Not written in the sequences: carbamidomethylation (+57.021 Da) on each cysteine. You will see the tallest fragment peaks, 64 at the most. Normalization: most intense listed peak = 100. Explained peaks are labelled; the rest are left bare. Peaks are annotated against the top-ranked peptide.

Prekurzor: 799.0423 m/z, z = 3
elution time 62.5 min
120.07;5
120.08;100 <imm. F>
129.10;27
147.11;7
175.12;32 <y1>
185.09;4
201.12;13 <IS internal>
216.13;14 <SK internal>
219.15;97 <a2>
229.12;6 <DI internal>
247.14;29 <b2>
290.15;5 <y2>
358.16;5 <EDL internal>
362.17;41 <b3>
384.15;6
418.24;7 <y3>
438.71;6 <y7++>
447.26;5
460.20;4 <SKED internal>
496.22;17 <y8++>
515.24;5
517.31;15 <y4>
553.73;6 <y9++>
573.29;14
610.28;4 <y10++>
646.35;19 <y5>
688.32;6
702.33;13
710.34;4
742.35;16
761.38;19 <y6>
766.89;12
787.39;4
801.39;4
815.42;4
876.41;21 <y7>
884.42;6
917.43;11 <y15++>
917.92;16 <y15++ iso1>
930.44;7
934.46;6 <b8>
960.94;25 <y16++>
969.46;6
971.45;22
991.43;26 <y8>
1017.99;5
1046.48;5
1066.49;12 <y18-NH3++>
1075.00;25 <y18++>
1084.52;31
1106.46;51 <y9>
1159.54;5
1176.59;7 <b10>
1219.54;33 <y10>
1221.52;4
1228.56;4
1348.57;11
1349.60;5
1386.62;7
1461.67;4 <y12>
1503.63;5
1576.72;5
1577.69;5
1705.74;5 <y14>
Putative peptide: FVDISKEDLELDDDDEVKDR (very strong, 99%)
Elemental formula: C101H159N25O42
Calculated monoisotopic mass: 2394.1074 Da
Precursor error: -1.0 ppm
Intensity explained: 72%
Bond coverage: 16 of 19
From protein: DNA-directed RNA polymerase (A0A3Q7H7Q7)
Protein positions: 612-631
Organism: Solanum lycopersicum
Precursor neutral mass: 2394.105 Da

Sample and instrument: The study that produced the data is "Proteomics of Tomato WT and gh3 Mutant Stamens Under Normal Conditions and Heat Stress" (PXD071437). The sample derives from Solanum lycopersicum. Conditions of this sample: strain: Micro-Tom; material: stamens from 10 mm floral buds. enzyme=trypsin. The spectra were recorded on Q Exactive.